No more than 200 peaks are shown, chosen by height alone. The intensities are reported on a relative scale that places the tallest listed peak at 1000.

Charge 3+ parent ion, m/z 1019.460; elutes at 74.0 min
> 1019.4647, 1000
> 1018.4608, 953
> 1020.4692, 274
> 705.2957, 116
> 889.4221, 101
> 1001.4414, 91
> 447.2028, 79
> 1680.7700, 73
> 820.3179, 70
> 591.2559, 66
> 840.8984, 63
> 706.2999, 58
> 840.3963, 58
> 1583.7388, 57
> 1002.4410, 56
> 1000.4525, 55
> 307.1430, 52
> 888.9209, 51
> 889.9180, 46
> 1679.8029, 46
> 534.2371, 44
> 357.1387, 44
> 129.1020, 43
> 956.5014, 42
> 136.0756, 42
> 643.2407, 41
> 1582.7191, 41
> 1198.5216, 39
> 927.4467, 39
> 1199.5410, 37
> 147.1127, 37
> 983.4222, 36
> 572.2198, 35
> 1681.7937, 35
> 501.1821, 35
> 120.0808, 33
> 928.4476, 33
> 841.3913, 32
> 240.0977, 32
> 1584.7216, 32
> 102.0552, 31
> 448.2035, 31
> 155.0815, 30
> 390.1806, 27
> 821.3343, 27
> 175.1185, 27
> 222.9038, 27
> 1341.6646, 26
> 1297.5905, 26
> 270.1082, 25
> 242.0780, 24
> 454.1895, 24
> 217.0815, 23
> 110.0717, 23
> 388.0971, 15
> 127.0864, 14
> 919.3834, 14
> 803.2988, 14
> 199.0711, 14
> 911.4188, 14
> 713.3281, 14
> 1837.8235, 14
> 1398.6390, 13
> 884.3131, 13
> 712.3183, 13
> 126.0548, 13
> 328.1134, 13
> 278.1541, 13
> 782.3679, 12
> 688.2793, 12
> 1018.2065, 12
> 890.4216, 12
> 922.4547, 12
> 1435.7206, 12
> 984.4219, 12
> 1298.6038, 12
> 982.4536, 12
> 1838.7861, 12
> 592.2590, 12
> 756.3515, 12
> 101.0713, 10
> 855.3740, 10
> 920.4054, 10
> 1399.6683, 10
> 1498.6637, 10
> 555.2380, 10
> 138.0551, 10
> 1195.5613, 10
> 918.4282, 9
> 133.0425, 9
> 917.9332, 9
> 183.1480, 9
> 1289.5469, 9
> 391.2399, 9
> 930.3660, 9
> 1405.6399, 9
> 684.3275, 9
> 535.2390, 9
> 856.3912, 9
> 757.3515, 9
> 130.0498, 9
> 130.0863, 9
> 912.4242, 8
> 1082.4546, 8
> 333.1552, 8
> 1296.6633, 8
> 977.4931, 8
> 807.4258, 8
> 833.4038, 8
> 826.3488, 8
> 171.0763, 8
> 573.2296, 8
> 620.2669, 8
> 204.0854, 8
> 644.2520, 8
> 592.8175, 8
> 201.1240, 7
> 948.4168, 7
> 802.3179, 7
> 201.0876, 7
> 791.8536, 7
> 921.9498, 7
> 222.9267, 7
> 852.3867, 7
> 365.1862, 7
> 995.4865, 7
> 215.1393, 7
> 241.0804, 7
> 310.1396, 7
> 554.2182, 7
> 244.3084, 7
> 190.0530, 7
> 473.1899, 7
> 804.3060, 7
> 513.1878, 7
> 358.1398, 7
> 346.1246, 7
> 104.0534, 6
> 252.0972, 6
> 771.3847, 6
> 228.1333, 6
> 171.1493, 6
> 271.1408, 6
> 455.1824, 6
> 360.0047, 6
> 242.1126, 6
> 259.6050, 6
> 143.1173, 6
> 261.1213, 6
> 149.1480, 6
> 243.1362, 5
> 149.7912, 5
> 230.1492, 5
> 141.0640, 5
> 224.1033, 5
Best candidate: APYN[Deamidated]HHGSRDSGPPPSTVSEAEFEDIMK, fairly high
PTMs: deamidation on N4 | Molecular formula: C131H194N36O47S | Intensity explained: 37% | Backbone bonds with an ion: 12 of 27 | Protein: Cleavage and polyadenylation specificity factor subunit 7 (CPSF7, Q8N684)
Annotation: 147.11 -> y1; 278.15 -> y2; 391.24 -> y3; 782.37 -> y6; 911.42 -> y7; 982.45 -> y8; 1198.52 -> y10; 1297.59 -> y11; 1398.64 -> y12; 1582.72 -> y14; 791.85 -> y14++; 1679.80 -> y15; 840.40 -> y15++; 888.92 -> y16++; 129.10 -> y1-H2O; 130.09 -> y1-NH3; 261.12 -> y2-NH3; 447.20 -> y7-H2O++; 591.26 -> y10-NH3++; 1019.46 -> parent+++; 224.10 -> internal SGP-H2O; 242.11 -> internal SGP; 357.14 -> internal DSGP; 102.06 -> immonium E; 104.05 -> immonium M; 110.07 -> immonium H; 120.08 -> immonium F; 136.08 -> immonium Y; 358.14 -> internal DSGP iso1; 840.90 -> y15++ iso1; 889.42 -> y16++ iso1; 889.92 -> y16++ iso2; 890.42 -> y16++ iso3; 912.42 -> y7 iso1; 1298.60 -> y11 iso1

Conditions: The sample was taken from Homo sapiens. Experimental condition: material: liver tissue; method: LC-MS/MS, Q Exactive HF. For these spectra the fragmentation method was HCD.